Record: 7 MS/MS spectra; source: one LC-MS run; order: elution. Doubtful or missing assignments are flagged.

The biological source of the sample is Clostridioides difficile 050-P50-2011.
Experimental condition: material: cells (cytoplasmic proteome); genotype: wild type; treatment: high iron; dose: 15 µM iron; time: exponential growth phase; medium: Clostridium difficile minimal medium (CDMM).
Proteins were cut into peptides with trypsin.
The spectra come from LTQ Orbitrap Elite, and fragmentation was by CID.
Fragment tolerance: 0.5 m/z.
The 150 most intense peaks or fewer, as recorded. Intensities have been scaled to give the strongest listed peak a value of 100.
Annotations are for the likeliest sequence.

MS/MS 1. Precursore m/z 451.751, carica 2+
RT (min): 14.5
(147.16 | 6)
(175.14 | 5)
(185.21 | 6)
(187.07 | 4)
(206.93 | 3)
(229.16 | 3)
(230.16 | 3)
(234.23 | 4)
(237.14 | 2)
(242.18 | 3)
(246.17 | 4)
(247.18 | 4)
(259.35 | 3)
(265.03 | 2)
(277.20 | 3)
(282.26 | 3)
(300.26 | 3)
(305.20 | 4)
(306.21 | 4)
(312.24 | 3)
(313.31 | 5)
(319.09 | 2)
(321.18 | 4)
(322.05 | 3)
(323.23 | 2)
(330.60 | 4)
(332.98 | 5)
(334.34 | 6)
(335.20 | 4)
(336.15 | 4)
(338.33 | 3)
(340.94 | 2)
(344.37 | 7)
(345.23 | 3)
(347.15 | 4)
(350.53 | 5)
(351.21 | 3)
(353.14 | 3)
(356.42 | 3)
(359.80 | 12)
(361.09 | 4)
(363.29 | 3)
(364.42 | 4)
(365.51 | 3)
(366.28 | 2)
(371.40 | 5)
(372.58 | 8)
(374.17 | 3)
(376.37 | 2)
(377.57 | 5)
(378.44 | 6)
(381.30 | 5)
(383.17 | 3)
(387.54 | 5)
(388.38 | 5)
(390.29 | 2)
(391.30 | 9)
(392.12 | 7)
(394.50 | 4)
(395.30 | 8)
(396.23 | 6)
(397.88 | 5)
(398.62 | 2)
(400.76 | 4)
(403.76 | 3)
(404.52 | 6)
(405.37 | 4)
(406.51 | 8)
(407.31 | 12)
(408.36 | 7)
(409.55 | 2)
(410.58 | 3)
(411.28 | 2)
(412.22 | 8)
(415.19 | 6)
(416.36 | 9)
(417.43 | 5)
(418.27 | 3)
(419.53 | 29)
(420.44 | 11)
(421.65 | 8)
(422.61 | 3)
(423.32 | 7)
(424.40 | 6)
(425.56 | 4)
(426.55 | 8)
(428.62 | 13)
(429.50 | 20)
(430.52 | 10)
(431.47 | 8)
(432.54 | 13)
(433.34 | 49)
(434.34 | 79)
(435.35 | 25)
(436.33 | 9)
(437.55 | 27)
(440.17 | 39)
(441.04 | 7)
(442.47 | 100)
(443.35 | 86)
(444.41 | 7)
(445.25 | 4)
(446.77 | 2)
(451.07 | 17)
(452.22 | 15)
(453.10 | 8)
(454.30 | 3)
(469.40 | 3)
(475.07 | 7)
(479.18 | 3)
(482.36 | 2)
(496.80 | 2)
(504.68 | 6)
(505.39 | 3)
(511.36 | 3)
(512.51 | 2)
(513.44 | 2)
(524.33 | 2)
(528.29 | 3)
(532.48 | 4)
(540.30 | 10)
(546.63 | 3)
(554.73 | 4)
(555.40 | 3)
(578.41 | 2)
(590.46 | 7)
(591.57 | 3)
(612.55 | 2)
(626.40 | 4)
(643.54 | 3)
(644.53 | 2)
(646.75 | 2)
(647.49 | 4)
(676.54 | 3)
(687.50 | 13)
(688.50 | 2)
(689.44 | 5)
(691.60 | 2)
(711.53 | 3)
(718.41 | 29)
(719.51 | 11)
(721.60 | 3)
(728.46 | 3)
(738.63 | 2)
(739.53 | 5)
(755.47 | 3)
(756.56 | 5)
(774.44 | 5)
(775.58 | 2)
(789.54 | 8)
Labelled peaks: no ion series assigned
Assignment: no confident match

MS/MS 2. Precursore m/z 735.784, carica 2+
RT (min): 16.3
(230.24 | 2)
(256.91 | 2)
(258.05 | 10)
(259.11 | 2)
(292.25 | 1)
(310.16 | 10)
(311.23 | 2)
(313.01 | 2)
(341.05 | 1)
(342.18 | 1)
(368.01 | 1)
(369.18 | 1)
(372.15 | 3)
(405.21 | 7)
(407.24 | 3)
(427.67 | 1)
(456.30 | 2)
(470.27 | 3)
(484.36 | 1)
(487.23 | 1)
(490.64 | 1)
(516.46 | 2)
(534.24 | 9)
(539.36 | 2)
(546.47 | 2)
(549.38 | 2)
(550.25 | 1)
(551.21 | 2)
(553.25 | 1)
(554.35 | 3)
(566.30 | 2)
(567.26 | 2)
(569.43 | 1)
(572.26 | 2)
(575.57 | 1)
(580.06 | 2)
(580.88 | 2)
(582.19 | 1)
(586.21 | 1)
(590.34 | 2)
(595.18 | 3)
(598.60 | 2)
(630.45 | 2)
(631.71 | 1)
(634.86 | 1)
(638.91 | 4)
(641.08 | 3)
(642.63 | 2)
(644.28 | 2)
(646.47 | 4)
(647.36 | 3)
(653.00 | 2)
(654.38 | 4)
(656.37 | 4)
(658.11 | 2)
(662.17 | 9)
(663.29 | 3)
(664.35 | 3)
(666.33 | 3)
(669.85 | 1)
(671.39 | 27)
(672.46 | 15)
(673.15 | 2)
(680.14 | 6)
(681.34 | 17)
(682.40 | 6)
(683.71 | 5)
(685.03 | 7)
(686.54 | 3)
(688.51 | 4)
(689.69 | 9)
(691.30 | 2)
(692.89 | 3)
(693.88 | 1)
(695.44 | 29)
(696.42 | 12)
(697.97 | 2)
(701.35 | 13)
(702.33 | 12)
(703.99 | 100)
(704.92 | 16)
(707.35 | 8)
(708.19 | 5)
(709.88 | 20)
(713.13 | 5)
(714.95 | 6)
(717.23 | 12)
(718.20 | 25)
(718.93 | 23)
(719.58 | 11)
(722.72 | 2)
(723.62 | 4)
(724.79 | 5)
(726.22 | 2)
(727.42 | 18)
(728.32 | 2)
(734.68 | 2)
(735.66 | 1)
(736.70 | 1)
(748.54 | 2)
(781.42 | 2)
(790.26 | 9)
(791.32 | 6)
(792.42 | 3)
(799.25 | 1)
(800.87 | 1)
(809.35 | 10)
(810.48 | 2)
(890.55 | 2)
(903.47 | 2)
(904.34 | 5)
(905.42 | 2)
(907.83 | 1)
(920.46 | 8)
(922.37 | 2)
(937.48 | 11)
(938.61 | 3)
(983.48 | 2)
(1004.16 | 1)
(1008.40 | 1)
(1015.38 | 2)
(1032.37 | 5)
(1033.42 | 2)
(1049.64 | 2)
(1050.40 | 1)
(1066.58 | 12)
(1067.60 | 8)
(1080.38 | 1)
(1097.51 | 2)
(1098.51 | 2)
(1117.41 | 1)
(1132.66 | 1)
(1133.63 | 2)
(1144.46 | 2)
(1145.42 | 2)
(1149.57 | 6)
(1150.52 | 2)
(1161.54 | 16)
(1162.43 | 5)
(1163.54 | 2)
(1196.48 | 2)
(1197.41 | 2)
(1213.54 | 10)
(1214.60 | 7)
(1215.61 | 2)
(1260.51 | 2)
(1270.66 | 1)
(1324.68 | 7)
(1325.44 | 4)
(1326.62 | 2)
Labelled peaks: no ion series assigned
Assignment: no reliable match

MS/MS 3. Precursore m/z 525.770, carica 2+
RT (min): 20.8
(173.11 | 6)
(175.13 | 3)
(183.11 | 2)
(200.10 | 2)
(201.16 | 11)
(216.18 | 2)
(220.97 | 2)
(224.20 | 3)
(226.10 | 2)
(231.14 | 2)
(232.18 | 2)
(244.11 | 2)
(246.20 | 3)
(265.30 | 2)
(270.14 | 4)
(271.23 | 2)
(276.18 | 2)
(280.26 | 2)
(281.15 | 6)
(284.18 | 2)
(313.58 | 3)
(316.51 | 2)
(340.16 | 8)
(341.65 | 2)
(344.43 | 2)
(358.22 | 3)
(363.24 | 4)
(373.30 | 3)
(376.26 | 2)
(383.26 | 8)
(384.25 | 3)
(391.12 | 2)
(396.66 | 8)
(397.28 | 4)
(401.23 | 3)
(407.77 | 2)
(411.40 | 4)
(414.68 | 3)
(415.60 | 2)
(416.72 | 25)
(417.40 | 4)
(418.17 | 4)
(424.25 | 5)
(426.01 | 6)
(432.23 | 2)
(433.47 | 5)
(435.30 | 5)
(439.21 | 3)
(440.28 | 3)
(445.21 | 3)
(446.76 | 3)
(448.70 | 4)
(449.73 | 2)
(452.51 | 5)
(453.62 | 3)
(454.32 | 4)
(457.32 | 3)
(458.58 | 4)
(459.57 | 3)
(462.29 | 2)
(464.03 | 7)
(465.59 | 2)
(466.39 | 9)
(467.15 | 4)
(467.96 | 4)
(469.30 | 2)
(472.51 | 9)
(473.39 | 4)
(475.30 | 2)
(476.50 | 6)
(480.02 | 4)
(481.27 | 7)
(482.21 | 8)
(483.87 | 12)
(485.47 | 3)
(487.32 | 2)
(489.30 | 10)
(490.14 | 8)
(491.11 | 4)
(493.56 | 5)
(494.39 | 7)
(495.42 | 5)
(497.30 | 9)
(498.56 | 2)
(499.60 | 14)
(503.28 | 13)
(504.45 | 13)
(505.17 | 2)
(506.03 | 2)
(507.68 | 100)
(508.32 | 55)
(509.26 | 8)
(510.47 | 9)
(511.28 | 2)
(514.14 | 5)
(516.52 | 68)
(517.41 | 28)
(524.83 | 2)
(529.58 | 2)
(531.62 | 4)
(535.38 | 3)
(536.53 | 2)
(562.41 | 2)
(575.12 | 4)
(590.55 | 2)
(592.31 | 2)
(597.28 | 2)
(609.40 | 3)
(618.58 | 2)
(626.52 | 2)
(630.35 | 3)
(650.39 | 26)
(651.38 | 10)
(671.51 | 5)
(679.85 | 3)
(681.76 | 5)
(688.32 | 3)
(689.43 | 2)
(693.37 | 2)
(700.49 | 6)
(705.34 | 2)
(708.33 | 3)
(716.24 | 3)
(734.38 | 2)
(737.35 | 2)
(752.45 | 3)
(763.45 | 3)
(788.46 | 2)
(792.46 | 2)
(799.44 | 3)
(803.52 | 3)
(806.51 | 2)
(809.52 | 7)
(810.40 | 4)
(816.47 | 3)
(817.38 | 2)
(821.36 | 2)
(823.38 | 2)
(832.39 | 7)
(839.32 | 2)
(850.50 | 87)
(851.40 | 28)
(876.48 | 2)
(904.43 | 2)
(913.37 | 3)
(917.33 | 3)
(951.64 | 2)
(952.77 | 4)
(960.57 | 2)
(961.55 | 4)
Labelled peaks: 201.16 b2, 363.24 y3, 383.26 b4-H2O, 401.23 b4, 535.38 y5, 650.39 y6, 651.38 y6 13C, 763.45 y7, 850.50 y8, 851.40 y8 13C, 904.43 b9
Assignment: VTSIDTASEK (confidence 0.80); else something else (confidence 0.20)

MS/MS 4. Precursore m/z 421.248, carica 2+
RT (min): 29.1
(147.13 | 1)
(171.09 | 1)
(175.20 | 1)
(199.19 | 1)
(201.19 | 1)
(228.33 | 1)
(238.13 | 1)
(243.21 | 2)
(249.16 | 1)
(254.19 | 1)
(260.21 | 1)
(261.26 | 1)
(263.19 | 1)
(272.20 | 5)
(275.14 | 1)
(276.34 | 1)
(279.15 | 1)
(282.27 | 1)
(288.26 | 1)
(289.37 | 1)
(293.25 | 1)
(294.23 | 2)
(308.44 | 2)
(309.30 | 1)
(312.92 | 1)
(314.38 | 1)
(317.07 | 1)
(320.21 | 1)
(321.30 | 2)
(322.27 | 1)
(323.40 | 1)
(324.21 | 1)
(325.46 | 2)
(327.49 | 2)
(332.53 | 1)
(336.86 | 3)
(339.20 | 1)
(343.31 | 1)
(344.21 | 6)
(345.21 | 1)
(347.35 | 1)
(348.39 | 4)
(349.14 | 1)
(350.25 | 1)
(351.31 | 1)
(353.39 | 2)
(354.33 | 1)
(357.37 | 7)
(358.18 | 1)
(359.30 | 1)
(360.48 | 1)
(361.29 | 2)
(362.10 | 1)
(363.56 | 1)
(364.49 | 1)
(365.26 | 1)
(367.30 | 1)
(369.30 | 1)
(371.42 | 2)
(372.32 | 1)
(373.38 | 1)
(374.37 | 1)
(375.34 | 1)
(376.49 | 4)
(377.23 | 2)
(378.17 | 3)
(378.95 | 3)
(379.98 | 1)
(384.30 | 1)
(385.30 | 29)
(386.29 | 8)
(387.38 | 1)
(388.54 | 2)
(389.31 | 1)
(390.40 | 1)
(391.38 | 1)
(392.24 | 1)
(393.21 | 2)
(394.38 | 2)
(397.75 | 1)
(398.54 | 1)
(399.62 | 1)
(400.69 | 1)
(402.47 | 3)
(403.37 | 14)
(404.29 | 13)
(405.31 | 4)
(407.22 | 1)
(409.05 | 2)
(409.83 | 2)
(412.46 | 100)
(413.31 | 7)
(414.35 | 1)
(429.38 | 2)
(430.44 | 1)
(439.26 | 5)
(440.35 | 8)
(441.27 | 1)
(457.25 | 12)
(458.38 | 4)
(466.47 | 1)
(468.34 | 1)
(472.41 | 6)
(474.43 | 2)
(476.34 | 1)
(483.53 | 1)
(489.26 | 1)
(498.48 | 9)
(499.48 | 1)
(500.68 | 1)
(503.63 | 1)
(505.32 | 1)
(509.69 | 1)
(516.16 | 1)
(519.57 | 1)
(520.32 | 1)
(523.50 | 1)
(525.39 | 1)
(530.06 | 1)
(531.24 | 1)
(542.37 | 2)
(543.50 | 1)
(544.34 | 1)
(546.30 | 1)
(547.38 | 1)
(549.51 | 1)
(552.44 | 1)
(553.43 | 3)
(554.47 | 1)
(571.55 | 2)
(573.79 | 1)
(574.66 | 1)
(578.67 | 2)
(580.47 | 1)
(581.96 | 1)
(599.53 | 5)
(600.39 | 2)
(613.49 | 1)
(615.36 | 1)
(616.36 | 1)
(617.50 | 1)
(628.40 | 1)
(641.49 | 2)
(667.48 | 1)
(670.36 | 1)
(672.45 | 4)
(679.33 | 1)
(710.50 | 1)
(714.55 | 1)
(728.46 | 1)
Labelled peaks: no ion series assigned
Assignment: no reliable match

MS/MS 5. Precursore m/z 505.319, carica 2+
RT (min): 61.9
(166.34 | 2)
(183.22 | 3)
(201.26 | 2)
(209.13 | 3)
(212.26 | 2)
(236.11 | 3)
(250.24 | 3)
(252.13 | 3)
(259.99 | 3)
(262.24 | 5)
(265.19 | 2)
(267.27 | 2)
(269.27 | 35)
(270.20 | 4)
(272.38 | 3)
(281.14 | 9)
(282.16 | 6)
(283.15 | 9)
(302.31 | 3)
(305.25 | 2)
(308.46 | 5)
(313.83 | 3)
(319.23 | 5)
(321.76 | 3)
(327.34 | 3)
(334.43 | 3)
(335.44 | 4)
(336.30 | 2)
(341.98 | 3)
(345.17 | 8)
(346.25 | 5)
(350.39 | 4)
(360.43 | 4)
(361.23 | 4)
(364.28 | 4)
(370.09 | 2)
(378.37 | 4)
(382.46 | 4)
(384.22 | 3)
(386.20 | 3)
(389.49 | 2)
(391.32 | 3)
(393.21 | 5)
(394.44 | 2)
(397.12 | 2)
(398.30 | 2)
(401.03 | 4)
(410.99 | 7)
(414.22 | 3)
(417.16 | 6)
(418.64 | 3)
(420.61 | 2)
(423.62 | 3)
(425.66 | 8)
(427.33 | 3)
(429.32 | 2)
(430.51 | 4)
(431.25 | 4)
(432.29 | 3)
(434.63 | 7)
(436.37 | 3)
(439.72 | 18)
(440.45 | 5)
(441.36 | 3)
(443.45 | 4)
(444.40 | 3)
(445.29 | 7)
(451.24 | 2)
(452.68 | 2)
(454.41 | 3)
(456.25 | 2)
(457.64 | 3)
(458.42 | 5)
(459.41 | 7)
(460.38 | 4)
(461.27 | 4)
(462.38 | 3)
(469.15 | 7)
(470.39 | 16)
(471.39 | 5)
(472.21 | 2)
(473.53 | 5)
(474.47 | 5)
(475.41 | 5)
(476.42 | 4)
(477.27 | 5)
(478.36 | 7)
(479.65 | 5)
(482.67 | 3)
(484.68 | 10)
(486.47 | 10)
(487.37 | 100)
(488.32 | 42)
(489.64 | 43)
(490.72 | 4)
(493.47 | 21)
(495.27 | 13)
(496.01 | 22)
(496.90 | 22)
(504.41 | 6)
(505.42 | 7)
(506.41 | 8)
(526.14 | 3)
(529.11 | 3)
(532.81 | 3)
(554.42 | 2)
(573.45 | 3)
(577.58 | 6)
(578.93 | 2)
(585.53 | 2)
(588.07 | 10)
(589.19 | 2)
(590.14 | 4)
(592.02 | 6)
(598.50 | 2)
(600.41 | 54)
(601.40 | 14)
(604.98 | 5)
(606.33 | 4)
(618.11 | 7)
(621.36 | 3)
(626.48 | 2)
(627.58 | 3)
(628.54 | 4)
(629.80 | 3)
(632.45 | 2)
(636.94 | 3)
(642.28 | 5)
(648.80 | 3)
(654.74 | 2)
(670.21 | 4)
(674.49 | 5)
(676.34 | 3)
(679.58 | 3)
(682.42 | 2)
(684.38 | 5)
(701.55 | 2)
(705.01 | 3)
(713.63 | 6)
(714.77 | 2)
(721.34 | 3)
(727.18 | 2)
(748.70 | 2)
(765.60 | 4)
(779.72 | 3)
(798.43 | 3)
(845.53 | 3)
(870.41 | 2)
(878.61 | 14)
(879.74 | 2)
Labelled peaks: no ion series assigned
Assignment: no reliable match

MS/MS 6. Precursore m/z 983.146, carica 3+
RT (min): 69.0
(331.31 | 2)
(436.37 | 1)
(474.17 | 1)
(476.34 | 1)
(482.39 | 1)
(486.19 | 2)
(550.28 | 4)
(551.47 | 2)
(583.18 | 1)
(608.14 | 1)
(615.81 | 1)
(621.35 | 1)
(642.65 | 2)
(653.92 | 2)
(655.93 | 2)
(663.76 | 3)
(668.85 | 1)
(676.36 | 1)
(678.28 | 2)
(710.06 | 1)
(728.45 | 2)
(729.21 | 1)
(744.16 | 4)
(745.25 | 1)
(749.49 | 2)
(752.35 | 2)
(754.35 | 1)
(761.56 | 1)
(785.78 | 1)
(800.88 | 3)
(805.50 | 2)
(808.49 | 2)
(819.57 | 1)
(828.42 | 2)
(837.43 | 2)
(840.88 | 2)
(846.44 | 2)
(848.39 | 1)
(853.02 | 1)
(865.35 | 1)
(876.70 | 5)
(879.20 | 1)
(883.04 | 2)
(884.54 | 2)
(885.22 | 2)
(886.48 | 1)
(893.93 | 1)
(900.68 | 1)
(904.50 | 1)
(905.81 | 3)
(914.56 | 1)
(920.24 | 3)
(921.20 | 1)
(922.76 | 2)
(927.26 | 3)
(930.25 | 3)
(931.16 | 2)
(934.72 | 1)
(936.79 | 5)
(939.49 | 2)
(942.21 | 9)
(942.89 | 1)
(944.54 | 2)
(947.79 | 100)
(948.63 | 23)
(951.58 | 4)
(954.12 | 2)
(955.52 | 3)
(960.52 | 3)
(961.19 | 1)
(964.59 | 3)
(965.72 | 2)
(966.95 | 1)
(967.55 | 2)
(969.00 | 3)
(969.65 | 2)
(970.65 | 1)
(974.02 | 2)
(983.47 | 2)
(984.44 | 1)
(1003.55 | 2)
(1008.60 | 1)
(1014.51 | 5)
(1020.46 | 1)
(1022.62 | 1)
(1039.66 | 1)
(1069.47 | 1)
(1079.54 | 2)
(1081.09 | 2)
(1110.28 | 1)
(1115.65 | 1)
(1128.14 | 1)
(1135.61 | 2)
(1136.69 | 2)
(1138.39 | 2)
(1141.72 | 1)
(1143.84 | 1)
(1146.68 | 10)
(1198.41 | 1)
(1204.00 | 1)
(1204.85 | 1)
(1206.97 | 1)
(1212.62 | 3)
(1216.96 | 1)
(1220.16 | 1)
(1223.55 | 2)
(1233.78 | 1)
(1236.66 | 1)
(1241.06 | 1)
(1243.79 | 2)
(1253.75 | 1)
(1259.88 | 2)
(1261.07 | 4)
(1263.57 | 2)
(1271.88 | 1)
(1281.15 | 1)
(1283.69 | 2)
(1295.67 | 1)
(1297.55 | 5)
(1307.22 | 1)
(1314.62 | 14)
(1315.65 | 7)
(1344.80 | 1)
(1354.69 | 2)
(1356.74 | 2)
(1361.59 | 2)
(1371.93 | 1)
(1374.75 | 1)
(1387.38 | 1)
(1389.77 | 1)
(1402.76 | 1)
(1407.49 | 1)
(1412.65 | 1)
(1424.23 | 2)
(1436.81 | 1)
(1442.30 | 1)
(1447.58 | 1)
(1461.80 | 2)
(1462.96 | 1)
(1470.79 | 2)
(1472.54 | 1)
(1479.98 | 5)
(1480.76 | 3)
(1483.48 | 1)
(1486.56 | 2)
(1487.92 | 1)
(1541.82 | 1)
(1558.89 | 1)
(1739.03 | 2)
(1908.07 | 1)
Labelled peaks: no ion series assigned
Assignment: no peptide assigned

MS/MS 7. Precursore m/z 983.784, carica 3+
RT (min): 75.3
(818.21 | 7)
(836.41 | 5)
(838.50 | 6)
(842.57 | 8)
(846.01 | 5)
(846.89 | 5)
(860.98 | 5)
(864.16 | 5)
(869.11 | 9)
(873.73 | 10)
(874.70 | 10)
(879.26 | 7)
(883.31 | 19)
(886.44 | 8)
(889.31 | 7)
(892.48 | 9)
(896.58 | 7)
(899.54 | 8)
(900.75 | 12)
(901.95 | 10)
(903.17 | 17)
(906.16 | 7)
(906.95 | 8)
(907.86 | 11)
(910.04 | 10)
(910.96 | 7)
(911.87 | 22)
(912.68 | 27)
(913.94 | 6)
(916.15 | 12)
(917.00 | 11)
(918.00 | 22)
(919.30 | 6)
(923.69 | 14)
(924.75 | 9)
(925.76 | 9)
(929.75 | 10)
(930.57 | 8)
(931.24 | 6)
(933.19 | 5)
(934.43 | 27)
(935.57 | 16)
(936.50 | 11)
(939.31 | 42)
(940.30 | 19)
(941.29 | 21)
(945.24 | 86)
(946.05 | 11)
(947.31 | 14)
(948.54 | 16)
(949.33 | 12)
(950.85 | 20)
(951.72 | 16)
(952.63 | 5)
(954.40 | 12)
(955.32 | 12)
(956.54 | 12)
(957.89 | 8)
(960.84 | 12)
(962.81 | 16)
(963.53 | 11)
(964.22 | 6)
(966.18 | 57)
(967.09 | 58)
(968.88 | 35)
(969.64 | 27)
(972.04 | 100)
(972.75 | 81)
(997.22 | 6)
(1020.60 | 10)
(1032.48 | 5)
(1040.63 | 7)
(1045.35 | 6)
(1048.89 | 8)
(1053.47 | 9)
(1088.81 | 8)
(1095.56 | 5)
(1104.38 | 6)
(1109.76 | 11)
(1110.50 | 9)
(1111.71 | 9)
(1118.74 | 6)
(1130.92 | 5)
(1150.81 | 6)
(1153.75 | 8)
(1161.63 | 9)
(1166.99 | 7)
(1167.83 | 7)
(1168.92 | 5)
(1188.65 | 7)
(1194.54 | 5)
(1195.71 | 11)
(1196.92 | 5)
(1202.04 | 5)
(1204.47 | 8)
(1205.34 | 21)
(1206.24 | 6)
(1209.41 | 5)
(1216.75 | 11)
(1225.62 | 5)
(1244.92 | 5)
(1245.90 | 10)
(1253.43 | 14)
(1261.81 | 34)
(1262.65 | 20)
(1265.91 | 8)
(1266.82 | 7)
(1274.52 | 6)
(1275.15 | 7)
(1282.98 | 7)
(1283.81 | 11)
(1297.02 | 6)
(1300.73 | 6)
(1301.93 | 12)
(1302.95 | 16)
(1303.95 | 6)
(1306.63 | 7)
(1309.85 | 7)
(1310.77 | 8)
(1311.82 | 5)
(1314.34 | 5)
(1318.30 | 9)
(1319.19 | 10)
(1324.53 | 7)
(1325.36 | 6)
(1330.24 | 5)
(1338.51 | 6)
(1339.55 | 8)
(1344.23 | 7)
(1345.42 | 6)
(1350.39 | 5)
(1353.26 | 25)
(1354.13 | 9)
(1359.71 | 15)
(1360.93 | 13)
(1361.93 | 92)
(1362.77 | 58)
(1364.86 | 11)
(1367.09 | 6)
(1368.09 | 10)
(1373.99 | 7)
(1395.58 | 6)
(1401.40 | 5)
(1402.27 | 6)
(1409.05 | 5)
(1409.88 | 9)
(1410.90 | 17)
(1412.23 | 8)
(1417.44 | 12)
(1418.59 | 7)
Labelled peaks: no ion series assigned
Assignment: no reliable match